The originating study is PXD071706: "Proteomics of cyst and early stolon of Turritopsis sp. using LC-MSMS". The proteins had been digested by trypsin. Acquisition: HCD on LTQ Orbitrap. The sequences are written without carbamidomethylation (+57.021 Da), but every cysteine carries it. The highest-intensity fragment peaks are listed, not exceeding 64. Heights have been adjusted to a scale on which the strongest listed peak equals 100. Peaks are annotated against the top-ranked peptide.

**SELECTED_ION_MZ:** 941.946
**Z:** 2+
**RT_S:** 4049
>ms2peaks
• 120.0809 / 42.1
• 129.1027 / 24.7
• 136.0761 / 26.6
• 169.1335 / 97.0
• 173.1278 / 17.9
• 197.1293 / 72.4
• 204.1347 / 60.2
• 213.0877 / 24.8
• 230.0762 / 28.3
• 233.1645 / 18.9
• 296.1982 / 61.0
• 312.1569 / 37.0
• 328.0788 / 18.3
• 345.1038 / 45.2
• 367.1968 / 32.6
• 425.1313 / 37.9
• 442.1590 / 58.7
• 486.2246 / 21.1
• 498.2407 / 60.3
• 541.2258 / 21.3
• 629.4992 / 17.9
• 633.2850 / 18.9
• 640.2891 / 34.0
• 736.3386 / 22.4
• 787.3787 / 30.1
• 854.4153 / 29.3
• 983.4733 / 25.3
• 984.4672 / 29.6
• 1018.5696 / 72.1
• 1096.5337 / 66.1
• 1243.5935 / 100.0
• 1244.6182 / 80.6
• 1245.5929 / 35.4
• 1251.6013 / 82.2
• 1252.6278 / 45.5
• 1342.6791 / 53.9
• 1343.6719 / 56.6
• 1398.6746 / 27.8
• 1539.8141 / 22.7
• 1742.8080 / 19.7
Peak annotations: y10 = 1243.59, internal PV-CO = 169.13, internal PV = 197.13, y9 = 1096.53, internal PVV = 296.20, y4 = 498.24, y2 = 204.13, b4 = 442.16, y11 isotope = 1343.67, y11 = 1342.68, b3 = 345.10, immonium F = 120.08, b4-NH3 = 425.13, internal DPV = 312.16, b6 = 640.29, y3 = 367.20, y7 = 854.42, b2 = 230.08, immonium Y = 136.08, internal DP = 213.09, y1-H2O = 129.10, b5 = 541.23, b3-NH3 = 328.08
Suggested sequence: DNDPVVFLENEIMYGK 0.99
PTMs: none | Calculated monoisotopic mass: 1881.8819 Da | Matched intensity: 65% | Cleavages seen: 10 of 15 | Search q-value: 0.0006 | Precursor neutral mass: 1881.877 Da | Residues whose order the peaks leave open: D1-N2, L8-E9, N10-I12, G15-K16